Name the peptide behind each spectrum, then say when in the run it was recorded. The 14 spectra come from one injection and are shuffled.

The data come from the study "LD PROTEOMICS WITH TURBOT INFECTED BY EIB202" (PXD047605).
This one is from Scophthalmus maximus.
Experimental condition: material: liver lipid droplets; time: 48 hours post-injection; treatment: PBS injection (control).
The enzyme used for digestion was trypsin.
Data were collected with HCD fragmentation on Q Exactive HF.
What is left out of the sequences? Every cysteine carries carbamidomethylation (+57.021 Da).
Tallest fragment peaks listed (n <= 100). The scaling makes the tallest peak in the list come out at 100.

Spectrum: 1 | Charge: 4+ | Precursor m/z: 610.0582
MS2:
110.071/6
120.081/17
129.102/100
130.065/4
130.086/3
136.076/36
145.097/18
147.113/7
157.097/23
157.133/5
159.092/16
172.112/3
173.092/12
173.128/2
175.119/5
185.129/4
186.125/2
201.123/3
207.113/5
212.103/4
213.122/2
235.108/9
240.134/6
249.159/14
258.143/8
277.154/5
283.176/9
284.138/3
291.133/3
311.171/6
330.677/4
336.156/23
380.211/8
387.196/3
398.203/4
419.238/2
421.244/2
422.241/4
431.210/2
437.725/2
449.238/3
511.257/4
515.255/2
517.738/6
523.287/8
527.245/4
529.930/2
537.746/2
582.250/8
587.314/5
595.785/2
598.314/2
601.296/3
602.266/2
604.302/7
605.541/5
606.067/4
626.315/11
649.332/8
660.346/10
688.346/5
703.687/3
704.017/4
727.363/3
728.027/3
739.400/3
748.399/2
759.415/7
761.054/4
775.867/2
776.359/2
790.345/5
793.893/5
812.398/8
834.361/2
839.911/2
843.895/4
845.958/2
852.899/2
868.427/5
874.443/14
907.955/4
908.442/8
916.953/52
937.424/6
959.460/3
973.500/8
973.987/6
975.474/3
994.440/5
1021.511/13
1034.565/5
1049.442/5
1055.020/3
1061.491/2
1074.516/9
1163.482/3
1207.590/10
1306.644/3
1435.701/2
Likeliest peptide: GVTAYLPGKDEVWFDVHTFQK
Reliability: 99%
Peak identities:
- a2, 129.102
- y15++, 916.953
- immonium Y, 136.076
- internal TAY, 336.156
- b2, 157.097
- internal TA-CO, 145.097
- immonium F, 120.081
- immonium W, 159.092
- y7, 874.443
- internal YL-CO, 249.159
- y8, 1021.511
- internal TA, 173.092
- internal PGKDEV, 626.315
- y9, 1207.590
- y5, 660.346
- internal PGK, 283.176
- internal AY, 235.108
- y6++, 380.211
- y16+++, 649.332
- y16++, 973.500
- y4, 523.287
- y15-NH3++, 908.442
- b3, 258.143
- y9++, 604.302
- y1, 147.113
- b3-H2O, 240.134
- b4-H2O, 311.171
- immonium H, 110.071
- internal AY-CO, 207.113
- y14++, 868.427
- b6-H2O, 587.314
- internal YL, 277.154
- y8++, 511.257
- y15-H2O++, 907.955
- y17+++ isotope, 704.017
- internal PGKDE, 527.245
- y5++, 330.677
- y19+++, 761.054
- y3, 422.241
- internal PGKD, 398.203
- internal TAYL, 449.238
- y1-NH3, 130.086
- y17++, 1055.020
- internal VT, 201.123
- y17+++, 703.687
- y18+++, 727.363
- y7++, 437.725
- y9-NH3++, 595.785
- b15++, 839.911
- y12++, 775.867
- internal GK, 186.125
- internal VT-CO, 173.128
- y11, 1435.701
RT: 56.7 min

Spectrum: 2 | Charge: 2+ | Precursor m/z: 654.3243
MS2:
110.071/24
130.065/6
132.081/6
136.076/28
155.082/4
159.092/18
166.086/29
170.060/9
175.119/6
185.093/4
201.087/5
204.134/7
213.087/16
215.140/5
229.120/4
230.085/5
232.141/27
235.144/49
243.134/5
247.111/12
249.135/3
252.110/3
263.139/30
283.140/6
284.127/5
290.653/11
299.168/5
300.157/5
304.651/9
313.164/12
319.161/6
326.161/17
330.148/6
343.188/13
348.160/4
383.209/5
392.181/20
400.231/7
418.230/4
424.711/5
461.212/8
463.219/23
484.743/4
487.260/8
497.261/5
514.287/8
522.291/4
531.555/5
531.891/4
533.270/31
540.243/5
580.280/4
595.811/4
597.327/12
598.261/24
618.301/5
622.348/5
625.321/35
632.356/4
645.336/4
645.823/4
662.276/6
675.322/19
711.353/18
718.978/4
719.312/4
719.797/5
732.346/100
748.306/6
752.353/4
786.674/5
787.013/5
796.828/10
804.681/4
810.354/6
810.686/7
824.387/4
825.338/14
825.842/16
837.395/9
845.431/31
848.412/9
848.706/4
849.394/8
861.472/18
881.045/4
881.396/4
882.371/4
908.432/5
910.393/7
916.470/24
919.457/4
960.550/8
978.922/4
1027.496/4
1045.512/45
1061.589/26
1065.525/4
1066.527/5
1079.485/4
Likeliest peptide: YVEAIGGMSPQR
Reliability: 99%
Peak identities:
- y7, 732.346
- a2, 235.144
- y10, 1045.512
- y8, 845.431
- b2, 263.139
- immonium Y, 136.076
- y9, 916.470
- b4, 463.219
- b3, 392.181
- y6, 675.322
- y4, 487.260
- y3, 400.231
- y1, 175.119
- internal VEA, 300.157
- y5, 618.301
- y10-H2O, 1027.496
Probably co-isolated: WRPGQPDAWTNHGLGPGDEDCAHLHNDGR, 5+, precursor 653.89. Ions: y2 232.141, b2 343.188, y4 461.212, b4 497.261, b5 625.321, y6 711.353, b7 837.395, y7 848.412, b8 908.432, y9 1079.485
RT: 22.6 min

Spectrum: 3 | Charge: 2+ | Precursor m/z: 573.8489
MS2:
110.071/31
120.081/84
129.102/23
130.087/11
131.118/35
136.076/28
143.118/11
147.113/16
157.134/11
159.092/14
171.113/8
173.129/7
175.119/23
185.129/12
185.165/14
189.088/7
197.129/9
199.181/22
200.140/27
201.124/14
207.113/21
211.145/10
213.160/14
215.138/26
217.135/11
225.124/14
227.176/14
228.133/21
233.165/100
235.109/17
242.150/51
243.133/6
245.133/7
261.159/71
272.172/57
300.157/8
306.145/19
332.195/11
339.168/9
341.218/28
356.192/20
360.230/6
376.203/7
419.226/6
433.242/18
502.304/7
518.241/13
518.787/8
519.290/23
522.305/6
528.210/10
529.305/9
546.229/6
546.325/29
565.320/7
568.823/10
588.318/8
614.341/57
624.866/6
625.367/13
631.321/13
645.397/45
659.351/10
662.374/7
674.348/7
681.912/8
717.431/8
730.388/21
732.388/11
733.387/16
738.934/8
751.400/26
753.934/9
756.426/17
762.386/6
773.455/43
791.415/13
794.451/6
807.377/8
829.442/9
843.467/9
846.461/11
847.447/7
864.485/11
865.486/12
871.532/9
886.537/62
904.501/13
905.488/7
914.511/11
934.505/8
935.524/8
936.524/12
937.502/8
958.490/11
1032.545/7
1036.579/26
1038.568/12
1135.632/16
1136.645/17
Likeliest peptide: FLLQVLTANK
Reliability: 99%
Peak identities:
- a2, 233.165
- immonium F, 120.081
- b2, 261.159
- b8, 886.537
- y6, 645.397
- y7, 773.455
- y5, 546.325
- internal LQV, 341.218
- y1-H2O, 129.102
- y4, 433.242
- y7-NH3, 756.426
- y1, 147.113
- y3, 332.195
- y1-NH3, 130.087
- y5-NH3, 529.305
- b4, 502.304
Probably co-isolated: IQNILVTAIHPGWVR, 3+, precursor 573.00. Ions: y1 175.119, b2 242.150, b3 356.192, y5 614.341, y6 751.400, y7 864.485, y8 935.524
RT: 58.0 min

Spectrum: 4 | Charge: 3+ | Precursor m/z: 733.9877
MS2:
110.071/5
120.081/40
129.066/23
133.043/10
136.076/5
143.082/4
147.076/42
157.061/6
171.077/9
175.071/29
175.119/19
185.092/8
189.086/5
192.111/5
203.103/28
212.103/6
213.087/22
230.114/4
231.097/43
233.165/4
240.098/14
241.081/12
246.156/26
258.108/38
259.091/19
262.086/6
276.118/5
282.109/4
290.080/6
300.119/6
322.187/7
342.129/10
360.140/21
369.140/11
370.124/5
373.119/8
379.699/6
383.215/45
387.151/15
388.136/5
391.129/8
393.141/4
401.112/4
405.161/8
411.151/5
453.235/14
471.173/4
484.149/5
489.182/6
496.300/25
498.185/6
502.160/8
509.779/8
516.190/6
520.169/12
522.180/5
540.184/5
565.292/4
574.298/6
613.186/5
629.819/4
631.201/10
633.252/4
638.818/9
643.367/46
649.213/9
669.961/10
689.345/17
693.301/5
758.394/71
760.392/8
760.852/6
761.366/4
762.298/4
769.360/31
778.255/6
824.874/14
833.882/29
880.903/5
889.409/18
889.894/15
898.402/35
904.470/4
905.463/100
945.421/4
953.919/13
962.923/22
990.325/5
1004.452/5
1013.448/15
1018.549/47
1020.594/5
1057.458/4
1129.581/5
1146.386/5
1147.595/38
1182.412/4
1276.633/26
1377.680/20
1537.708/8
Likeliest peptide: SSTEEECTEELFDFLHAR
Reliability: 99%
Peak identities:
- y7, 905.463
- y6, 758.394
- y8, 1018.549
- y5, 643.367
- y3, 383.215
- internal TE, 231.097
- a2, 147.076
- immonium F, 120.081
- b3-H2O, 258.108
- y9, 1147.595
- y14++, 898.402
- y12++, 769.360
- b2, 175.071
- y13++, 833.882
- internal TE-CO, 203.103
- y2, 246.156
- y10, 1276.633
- y4, 496.300
- internal TE-H2O, 213.087
- y15++, 962.923
- internal TEE, 360.140
- y11, 1377.680
- internal EE, 259.091
- y1, 175.119
- y11++, 689.345
- b4-H2O, 387.151
- y16++, 1013.448
- y14-NH3++, 889.894
- y7++, 453.235
- y13-H2O++, 824.874
- y15-H2O++, 953.919
- internal EE-H2O, 241.081
- internal EECT, 520.169
- immonium C(cam), 133.043
- internal TEE-H2O, 342.129
- internal ST-H2O, 171.077
- y10++, 638.818
- y8++, 509.779
- y12, 1537.708
- b4, 405.161
- internal ECT, 391.129
- internal ECT-H2O, 373.119
- y5++, 322.187
- internal CT, 262.086
- y9++, 574.298
- y12-NH3++, 760.852
- b5-H2O, 516.190
- y6++, 379.699
- b2-H2O, 157.061
- internal TEEE, 489.182
- internal EC, 290.080
- y3++, 192.111
- b3, 276.118
- internal ST, 189.086
- immonium H, 110.071
- internal EEE, 388.136
- internal EEE-H2O, 370.124
- y9-H2O, 1129.581
- y10-H2O++, 629.819
- y9-H2O++, 565.292
- b10, 1182.412
RT: 64.1 min

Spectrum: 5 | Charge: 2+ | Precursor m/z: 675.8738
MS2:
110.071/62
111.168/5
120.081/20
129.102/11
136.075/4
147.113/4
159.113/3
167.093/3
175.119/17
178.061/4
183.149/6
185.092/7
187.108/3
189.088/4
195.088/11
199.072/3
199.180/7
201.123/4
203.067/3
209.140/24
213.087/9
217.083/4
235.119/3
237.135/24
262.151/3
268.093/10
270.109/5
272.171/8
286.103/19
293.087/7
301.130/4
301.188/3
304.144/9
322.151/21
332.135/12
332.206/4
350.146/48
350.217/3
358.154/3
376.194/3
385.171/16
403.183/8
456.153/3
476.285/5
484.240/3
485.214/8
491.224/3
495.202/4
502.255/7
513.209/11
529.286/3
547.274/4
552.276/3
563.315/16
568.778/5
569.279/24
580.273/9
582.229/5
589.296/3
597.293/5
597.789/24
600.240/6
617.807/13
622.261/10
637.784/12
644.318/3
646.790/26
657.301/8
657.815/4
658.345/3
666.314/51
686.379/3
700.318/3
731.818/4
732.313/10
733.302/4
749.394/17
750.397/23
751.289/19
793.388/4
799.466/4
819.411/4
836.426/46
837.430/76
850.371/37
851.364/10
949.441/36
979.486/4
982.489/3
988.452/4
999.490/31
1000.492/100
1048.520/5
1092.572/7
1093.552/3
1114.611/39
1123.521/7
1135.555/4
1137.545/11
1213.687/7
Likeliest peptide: HVISDLAITEPR
Reliability: 99%
Peak identities:
- immonium H, 110.071
- y10, 1114.611
- a2, 209.140
- b2, 237.135
- y1, 175.119
- y2, 272.171
- y11, 1213.687
- y4, 502.255
- y7, 799.466
- b3-H2O, 332.206
- b3, 350.217
- b5, 552.276
- y6, 686.379
Probably co-isolated: DTSVVVEMDNSR, 2+, precursor 676.31. Ions: b2 217.083, y2 262.151, y3 376.194, b4 403.183, y4 491.224, y5 622.261, y7 850.371, y8 949.441
RT: 28.2 min

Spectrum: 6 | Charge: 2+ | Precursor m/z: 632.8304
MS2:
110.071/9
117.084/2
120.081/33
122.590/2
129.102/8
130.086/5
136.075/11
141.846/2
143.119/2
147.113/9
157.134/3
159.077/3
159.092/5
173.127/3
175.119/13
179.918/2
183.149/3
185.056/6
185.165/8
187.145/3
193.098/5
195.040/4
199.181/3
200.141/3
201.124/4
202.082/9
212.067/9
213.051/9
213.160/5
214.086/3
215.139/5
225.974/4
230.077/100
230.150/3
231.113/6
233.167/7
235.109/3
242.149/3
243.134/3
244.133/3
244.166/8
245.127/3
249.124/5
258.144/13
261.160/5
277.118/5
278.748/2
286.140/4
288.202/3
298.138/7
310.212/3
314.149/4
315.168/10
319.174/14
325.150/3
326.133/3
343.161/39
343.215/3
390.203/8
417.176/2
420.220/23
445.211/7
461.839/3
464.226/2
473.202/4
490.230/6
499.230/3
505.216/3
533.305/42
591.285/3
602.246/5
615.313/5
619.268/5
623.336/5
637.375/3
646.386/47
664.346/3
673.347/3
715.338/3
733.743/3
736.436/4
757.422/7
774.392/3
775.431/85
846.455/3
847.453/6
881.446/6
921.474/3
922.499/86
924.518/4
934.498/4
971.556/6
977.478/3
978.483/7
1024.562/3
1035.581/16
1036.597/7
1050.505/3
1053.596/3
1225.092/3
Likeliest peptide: DNLFEIITGSR
Reliability: 99%
Peak identities:
- b2, 230.077
- y8, 922.499
- y7, 775.431
- y6, 646.386
- y5, 533.305
- b3, 343.161
- immonium F, 120.081
- y4, 420.220
- y9, 1035.581
- y3, 319.174
- y1, 175.119
- a3, 315.168
- b2-NH3, 213.051
- b2-H2O, 212.067
- a2, 202.082
- internal LFE, 390.203
- y7-H2O, 757.422
- internal LF-CO, 233.167
- b4, 490.230
- internal IT, 215.139
- b5, 619.268
- internal FE-CO, 249.124
- internal LF, 261.160
- internal FE, 277.118
- b5-NH3, 602.246
- b4-NH3, 473.202
- internal IT-CO, 187.145
- internal EI, 243.134
- b3-NH3, 326.133
- y2-NH3, 245.127
- internal TG, 159.077
- b3-H2O, 325.150
Probably co-isolated: ANQLPLVIEFTEQTAPK, 3+, precursor 633.68. Ions: y1 147.113, y2 244.166, b3 314.149, b7 736.436, y8 921.474, y9 1050.505
RT: 71.2 min

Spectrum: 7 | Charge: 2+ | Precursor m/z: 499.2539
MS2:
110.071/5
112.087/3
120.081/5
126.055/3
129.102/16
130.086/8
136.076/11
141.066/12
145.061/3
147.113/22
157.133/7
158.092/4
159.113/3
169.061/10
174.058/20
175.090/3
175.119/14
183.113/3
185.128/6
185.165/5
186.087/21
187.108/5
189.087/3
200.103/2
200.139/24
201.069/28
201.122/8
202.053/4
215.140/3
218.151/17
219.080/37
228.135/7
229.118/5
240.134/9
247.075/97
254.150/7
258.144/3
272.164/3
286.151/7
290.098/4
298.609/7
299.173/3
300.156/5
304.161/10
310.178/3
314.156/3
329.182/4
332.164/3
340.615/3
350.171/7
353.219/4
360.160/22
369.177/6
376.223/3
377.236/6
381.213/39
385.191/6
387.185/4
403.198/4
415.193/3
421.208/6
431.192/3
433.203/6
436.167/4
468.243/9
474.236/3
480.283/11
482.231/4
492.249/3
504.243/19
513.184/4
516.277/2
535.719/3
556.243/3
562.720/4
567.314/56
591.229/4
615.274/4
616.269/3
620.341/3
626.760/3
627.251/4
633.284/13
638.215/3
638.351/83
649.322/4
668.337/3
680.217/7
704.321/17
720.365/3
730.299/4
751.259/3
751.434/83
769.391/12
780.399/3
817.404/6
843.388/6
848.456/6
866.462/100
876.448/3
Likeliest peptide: MDLASVYAK
Reliability: 99%
Peak identities:
- y8, 866.462
- b2, 247.075
- y7, 751.434
- y6, 638.351
- y5, 567.314
- y3, 381.213
- a2, 219.080
- y2-H2O, 200.139
- y1, 147.113
- b3, 360.160
- y2, 218.151
- y1-H2O, 129.102
- immonium Y, 136.076
- y4, 480.283
- internal ASV-H2O, 240.134
- y1-NH3, 130.086
- y2-NH3, 201.122
- internal SVY, 350.171
- internal LA-CO, 157.133
- internal ASVY, 421.208
- y8-H2O, 848.456
- internal LA, 185.128
- internal DLA, 300.156
- internal SV, 187.108
- internal DL, 229.118
- a4, 403.198
- internal DLAS, 387.185
- internal ASV, 258.144
- a3, 332.164
- y7++, 376.223
- y6-H2O, 620.341
- internal SV-CO, 159.113
- b4, 431.192
RT: 29.4 min

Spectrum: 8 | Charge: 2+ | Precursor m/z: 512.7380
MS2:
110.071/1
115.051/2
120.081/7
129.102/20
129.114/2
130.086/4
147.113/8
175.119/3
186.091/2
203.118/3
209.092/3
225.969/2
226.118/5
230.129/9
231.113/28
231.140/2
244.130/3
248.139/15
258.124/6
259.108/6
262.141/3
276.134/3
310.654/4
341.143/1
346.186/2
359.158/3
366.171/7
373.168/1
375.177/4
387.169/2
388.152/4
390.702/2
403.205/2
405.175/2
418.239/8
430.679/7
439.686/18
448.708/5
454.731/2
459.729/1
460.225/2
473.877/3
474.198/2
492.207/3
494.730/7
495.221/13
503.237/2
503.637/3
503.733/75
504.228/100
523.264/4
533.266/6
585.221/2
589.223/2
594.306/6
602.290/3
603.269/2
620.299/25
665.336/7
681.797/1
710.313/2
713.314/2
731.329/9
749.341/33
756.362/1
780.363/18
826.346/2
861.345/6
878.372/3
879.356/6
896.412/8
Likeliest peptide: QFESDRDK
Reliability: 99%
Peak identities:
- precursor-NH3++, 504.228
- precursor-H2O++, 503.733
- y6, 749.341
- y5, 620.299
- y1-H2O, 129.102
- b7++, 439.686
- a2, 248.139
- y6-H2O, 731.329
- y7, 896.412
- y3, 418.239
- y1, 147.113
- immonium F, 120.081
- b7-H2O++, 430.679
- y6-H2O++, 366.171
- b2-NH3, 259.108
- b2-H2O, 258.124
- y4, 533.266
- b7-NH3, 861.345
- y7++, 448.708
- y6++, 375.177
- b3-NH3, 388.152
- y5++, 310.654
- y1-NH3, 130.086
- b2, 276.134
- b7, 878.372
- y5-H2O, 602.290
- b4, 492.207
- y2-H2O, 244.130
- y2, 262.141
- b3-H2O, 387.169
- b4-H2O, 474.198
- y5-NH3, 603.269
- b3, 405.175
- b5-H2O, 589.223
- immonium R, 129.114
- b6-H2O++, 373.168
RT: 4.1 min

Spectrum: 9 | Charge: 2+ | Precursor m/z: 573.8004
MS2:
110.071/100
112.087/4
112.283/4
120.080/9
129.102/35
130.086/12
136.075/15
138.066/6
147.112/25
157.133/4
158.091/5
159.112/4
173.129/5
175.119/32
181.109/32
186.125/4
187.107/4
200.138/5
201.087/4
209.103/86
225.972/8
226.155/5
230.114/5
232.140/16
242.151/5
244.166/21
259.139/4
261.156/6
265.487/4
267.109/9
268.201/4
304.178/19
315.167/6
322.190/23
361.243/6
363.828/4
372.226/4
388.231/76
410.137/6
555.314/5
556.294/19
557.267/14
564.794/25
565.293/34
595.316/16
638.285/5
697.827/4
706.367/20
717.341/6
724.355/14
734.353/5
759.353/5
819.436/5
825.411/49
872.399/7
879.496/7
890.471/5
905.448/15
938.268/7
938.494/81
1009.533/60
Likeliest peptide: HAITETAFTR
Reliability: 99%
Peak identities:
- immonium H, 110.071
- b2, 209.103
- y8, 938.494
- y9, 1009.533
- y7, 825.411
- precursor-H2O++ isotope, 565.293
- y1, 175.119
- a2, 181.109
- precursor-H2O++, 564.794
- b3, 322.190
- b3-H2O, 304.178
- y5, 595.316
- immonium F, 120.080
- y1-NH3, 158.091
- immonium R-NH3, 112.087
- y2-NH3, 259.139
RT: 12.4 min

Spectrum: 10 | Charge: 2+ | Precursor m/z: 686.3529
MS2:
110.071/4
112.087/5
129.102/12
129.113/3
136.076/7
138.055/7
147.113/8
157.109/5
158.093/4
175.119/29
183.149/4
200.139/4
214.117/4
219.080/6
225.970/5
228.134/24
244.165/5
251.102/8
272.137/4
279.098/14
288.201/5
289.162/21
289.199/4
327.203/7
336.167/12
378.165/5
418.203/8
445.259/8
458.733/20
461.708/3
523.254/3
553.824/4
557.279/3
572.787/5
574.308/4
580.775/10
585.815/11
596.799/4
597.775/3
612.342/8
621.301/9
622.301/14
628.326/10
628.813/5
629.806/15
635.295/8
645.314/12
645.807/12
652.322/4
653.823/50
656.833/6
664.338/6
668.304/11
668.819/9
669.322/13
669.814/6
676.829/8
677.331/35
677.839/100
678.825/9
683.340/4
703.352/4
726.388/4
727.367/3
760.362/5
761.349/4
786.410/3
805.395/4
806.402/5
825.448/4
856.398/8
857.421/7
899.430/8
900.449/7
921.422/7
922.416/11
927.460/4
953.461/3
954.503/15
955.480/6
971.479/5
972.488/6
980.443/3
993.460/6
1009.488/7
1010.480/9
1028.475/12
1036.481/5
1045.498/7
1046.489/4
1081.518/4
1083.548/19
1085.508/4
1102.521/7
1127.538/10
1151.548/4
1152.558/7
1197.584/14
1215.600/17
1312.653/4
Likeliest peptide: INVENVEENRR
Reliability: 95%
Other candidates: INVENVEERNR 5%
Peak identities, taking the likeliest candidate:
- precursor-NH3++, 677.839
- y1, 175.119
- b2, 228.134
- y7++, 458.733
- y10++, 629.806
- b10, 1197.584
- y8-NH3, 1028.475
- y9-NH3, 1127.538
- y10-NH3++, 621.301
- y3, 445.259
- y7-NH3, 899.430
- y8, 1045.498
- b3, 327.203
- y9++, 572.787
- y1-H2O, 157.109
- immonium R-NH3, 112.087
- y1-NH3, 158.093
- y4, 574.308
- b8, 927.460
- y5, 703.352
- b6-NH3, 652.322
- a2, 200.139
- y8++, 523.254
- y4-NH3, 557.279
- immonium R, 129.113
RT: 8.9 min

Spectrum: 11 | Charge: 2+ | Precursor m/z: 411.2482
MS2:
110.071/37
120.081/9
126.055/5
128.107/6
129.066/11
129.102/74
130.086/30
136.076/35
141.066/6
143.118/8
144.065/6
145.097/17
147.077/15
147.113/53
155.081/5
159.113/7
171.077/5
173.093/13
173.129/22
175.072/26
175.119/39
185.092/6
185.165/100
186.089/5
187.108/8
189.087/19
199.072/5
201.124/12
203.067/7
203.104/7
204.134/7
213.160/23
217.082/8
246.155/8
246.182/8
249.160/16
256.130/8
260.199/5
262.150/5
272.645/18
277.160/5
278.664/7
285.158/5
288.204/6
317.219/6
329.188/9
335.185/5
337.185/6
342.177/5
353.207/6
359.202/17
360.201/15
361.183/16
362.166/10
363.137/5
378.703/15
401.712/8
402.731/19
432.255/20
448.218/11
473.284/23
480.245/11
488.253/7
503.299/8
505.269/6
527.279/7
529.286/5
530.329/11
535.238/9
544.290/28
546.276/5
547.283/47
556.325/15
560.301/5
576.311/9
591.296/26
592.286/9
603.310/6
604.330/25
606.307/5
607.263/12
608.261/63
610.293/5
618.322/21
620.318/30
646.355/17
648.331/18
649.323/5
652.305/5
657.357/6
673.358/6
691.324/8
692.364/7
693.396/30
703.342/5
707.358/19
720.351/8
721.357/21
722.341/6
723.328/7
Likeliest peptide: KYNVAVK
Reliability: 98%
Peak identities:
- y1-H2O, 129.102
- y1, 147.113
- immonium Y, 136.076
- y6, 693.396
- y1-NH3, 130.086
- precursor-NH3++, 402.731
- y5, 530.329
- b5, 576.311
- b6-H2O++, 329.188
- y2, 246.182
- b4-NH3, 488.253
- y3, 317.219
- b4, 505.269
RT: 5.5 min

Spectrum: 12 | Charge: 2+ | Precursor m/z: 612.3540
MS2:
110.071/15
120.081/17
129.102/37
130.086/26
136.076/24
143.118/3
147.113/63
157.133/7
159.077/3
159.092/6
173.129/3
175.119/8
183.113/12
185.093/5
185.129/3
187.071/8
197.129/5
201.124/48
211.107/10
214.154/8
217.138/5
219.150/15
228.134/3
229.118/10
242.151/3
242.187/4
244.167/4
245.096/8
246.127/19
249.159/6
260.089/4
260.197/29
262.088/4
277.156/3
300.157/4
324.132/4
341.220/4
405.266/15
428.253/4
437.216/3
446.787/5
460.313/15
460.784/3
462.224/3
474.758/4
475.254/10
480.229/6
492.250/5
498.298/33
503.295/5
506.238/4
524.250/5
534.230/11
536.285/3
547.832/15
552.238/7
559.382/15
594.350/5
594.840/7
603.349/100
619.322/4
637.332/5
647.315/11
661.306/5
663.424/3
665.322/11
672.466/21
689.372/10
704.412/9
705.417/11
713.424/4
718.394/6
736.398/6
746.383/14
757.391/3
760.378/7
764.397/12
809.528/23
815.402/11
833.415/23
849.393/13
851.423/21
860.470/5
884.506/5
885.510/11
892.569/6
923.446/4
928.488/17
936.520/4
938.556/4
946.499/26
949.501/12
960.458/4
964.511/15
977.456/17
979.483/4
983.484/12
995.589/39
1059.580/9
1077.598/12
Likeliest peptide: EVGEHLVSILK
Reliability: 99%
Peak identities:
- precursor-H2O++, 603.349
- y1, 147.113
- a2, 201.124
- y9, 995.589
- y1-H2O, 129.102
- y9++, 498.298
- y2, 260.197
- b9-H2O, 946.499
- y1-NH3, 130.086
- b8-H2O, 833.415
- y7, 809.528
- b8, 851.423
- y6, 672.466
- y5, 559.382
- y10++, 547.832
- y7++, 405.266
- b9, 964.511
- y4, 460.313
- immonium H, 110.071
- b7-H2O, 746.383
- b7, 764.397
- b10, 1077.598
- b6, 665.322
- b5-H2O, 534.230
- b6-H2O, 647.315
- b2-H2O, 211.107
- b2, 229.118
- b10-H2O, 1059.580
- internal GE, 187.071
- b5, 552.238
- a7, 736.398
- a6, 637.332
- a5, 524.250
- y2-H2O, 242.187
- internal GEH, 324.132
- a9, 936.520
- y8-H2O++, 460.784
- internal GEHL, 437.216
- internal GE-CO, 159.077
RT: 34.7 min

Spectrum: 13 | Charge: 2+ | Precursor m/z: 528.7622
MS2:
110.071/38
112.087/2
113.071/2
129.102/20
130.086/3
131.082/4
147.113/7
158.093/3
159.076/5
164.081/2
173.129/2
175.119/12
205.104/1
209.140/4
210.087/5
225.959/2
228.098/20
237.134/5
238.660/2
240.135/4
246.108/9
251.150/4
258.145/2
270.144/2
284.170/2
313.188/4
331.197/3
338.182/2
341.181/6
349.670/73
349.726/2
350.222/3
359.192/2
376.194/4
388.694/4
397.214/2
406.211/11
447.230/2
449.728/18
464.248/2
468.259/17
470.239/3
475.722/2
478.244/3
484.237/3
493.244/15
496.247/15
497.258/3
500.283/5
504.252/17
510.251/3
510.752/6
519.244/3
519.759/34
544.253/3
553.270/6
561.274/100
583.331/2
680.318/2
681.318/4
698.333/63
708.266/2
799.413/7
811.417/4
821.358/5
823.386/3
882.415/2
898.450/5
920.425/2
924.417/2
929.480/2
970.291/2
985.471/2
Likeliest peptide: ASSLHGGAGGSR
Reliability: 99%
Peak identities:
- y7, 561.274
- y8++, 349.670
- y8, 698.333
- immonium H, 110.071
- precursor-H2O++, 519.759
- b3-H2O, 228.098
- y10++, 449.728
- y6, 504.252
- a5, 468.259
- y11++, 493.244
- b5, 496.247
- y1, 175.119
- y9++, 406.211
- b3, 246.108
- b6, 553.270
- b4-H2O, 341.181
- y10, 898.450
- b2, 159.076
- a2, 131.082
- y4, 376.194
- y9, 811.417
- internal LH, 251.150
- a4, 331.197
- y11-H2O++, 484.237
- y1-NH3, 158.093
- b5-H2O, 478.244
- y7-NH3, 544.253
- y5, 447.230
- y11, 985.471
- internal SLH, 338.182
- b4, 359.192
- immonium R-NH3, 112.087
- y8-H2O, 680.318
RT: 2.1 min

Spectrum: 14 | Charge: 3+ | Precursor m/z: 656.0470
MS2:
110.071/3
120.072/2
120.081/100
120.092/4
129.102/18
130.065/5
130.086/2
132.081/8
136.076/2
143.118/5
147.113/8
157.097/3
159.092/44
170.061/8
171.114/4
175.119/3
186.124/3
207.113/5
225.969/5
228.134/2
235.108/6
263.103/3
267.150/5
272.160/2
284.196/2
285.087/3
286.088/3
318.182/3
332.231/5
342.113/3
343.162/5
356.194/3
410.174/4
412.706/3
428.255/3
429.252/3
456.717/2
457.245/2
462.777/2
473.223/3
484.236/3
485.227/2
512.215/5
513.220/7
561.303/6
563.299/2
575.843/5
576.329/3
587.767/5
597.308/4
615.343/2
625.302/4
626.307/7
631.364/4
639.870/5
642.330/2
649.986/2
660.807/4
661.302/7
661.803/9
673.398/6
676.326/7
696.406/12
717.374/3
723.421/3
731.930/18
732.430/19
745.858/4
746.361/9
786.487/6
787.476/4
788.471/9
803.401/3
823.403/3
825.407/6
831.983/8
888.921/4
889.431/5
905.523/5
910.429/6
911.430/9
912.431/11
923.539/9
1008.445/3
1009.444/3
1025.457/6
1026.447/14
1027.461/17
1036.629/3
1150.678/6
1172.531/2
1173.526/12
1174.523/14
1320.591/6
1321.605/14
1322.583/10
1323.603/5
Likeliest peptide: GVFSLALQNLHIQSLGLR
Reliability: 99%
Peak identities:
- immonium F, 120.081
- y13++ isotope, 732.430
- a2, 129.102
- y13++, 731.930
- y12++, 696.406
- y8, 923.539
- y14++, 788.471
- y15++, 831.983
- y7, 786.487
- y6, 673.398
- y10, 1150.678
- y10++, 575.843
- y11++, 639.870
- y16++, 905.523
- y11-NH3++, 631.364
- y1, 175.119
- b2, 157.097
- internal LQN, 356.194
- y9, 1036.629
- immonium H, 110.071
- y13-NH3++, 723.421
- internal SLA, 272.160
- internal LGL, 284.196
RT: 75.3 min